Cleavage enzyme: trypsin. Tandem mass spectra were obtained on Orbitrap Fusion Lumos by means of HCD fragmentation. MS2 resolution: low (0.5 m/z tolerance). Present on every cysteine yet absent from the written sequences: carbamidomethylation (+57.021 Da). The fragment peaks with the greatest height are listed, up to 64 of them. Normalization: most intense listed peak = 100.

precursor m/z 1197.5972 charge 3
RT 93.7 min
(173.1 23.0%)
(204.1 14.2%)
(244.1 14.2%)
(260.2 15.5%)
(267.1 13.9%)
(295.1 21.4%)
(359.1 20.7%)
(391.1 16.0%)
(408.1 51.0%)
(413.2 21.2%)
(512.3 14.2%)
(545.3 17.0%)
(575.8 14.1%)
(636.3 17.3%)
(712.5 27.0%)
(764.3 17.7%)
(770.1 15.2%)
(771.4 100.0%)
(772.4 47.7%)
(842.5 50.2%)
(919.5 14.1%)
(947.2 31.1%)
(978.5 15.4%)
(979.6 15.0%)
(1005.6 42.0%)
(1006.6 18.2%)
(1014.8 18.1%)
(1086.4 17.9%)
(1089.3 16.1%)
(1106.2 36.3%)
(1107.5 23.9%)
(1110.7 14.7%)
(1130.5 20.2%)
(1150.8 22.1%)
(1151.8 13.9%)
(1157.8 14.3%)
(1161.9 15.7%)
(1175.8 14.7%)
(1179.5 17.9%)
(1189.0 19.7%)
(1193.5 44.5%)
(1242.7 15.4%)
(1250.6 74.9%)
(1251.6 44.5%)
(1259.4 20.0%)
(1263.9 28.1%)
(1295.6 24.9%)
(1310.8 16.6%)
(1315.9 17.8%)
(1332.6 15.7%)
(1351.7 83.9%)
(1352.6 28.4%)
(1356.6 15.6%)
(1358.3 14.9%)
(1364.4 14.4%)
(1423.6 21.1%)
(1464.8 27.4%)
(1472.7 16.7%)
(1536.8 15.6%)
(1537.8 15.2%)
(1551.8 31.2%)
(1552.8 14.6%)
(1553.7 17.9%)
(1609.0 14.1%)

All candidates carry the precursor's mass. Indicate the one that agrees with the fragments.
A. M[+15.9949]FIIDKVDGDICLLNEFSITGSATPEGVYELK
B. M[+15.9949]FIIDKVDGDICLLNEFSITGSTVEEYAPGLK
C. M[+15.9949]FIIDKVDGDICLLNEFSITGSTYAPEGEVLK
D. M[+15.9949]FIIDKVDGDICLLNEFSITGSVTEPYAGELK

Option C, M[+15.9949]FIIDKVDGDICLLNEFSITGSTYAPEGEVLK.

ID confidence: secure
Explained peaks: 260.2 [y2] | 359.1 [y3] | 545.3 [y5] | 771.4 [y7] | 842.5 [y8] | 1005.6 [y9] | 1193.5 [y11] | 1250.6 [y12] | 1351.7 [y13] | 1464.8 [y14] | 1551.8 [y15] | 295.1 [b2] | 408.1 [b3] | 636.3 [b5] | 764.3 [b6] | 978.5 [b8] | 575.8 [b10^2] | 1423.6 [b12] | 712.5 [b12^2] | 1536.8 [b13] | 947.2 [b16^2] | 267.1 [a2] | 772.4 [y7 iso1] | 1006.6 [y9 iso1] | 1251.6 [y12 iso1] | 1352.6 [y13 iso1] | 1537.8 [b13 iso1] | 1552.8 [y15 iso1]